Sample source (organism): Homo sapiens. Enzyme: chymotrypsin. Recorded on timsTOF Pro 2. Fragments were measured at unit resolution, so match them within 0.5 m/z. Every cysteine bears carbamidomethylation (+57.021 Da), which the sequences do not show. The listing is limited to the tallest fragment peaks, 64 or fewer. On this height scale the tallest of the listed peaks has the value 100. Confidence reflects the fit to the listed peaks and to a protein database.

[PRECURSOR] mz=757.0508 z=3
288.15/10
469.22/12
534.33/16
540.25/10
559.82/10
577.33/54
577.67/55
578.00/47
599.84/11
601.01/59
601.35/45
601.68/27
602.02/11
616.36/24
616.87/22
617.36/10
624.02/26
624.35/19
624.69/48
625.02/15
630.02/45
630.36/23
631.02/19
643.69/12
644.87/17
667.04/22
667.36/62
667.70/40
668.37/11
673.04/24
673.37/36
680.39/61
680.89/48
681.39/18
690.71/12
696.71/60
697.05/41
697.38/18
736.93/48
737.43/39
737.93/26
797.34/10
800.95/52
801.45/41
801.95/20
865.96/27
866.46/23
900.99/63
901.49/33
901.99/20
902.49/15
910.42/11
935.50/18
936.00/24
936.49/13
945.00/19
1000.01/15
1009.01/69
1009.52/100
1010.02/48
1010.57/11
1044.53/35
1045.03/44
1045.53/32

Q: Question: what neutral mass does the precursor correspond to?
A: Subtract 1.00728 from the m/z and multiply the result by 3: 2268.131 Da.

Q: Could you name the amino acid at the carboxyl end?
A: Tyrosine (Y).

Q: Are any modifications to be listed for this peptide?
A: No reportable modification.

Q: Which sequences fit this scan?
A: KTDLRFQSAAIGALQEASEAY (confidence 99%)

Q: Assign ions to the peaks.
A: b19^2 (1009.52) | b17^2 (900.99) | b13^2 (680.39) | b16^3 (577.67) | b15^2 (800.95) | b14^2 (736.93) | b17^3 (601.35) | b20^2 (1045.03) | b20^3 (697.05) | b19^3 (673.37) | b16^2 (865.96) | b11^2 (616.36) | b18^2 (945.00) | b18-H2O^2 (935.50) | b12^2 (644.87) | y4 (469.22) | y8 (910.42) | y5 (540.25) | y7 (797.34) | b10^2 (559.82)